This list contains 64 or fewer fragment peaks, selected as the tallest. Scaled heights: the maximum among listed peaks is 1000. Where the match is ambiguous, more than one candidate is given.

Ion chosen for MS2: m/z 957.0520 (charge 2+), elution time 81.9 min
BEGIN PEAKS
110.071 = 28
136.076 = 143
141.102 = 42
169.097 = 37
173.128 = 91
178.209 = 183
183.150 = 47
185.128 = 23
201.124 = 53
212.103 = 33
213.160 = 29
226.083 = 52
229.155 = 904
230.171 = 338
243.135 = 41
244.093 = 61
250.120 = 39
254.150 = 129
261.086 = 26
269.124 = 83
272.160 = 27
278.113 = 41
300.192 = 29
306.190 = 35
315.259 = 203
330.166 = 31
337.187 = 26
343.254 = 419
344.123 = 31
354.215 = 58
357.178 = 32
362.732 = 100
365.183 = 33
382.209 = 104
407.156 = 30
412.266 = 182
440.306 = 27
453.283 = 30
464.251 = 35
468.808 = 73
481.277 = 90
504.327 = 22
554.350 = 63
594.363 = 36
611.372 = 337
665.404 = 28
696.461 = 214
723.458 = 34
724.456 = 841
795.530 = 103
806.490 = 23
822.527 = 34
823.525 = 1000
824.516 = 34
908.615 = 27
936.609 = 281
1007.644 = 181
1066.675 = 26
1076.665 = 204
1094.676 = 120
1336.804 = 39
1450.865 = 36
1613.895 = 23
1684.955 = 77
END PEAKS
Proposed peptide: [TMT6plex]-LPNGLVIASLENYAPL
Match confidence: 99%
PTMs: a TMT 6/10/11-plex tag on the N-terminus
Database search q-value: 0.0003
From protein: Cytochrome b-c1 complex subunit 2, mitochondrial (Uqcrc2, Q9DB77)
Protein positions: 43-58
Specificity: one end was not made by the enzyme
Order taken from the database: L10-E11, N12-Y13, P15-L16
Fragment ions: b(6) = 823.525, y(2) = 229.155, b(5) = 724.456, b(1) = 343.254, cleaved tag = 230.171, b(4) = 611.372, b(7) = 936.609, a(5) = 696.461, b(9)-H2O = 1076.665, a(1) = 315.259, b(8) = 1007.644, immonium Y = 136.076, int. IAS-H2O = 254.150, b(9) = 1094.676, int. PNGL = 382.209, a(6) = 795.530, int. SL-CO = 173.128, int. PNGLV = 481.277, int. PNG = 269.124, b(14) = 1684.955, b(3) = 554.350, int. EN = 244.093, int. SL = 201.124, int. EN-H2O = 226.083, int. AP-CO = 141.102, int. NY = 278.113, int. LE = 243.135, int. NY-CO = 250.120, b(11) = 1336.804, int. AP = 169.097, int. PNGLVI = 594.363, int. PN = 212.103, int. LEN = 357.178, int. SLE = 330.166, int. ENY = 407.156, int. LV = 213.160, y(3) = 300.192, b(2) = 440.306, a(7) = 908.615, int. IAS = 272.160, int. IA = 185.128

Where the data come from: The sample was sourced from Mus musculus. Recorded for this sample: run type: fraction series; material: soleus muscle. The digest was prepared with trypsin. The fragmentation method was HCD, and the measurements were made on LTQ Orbitrap Elite.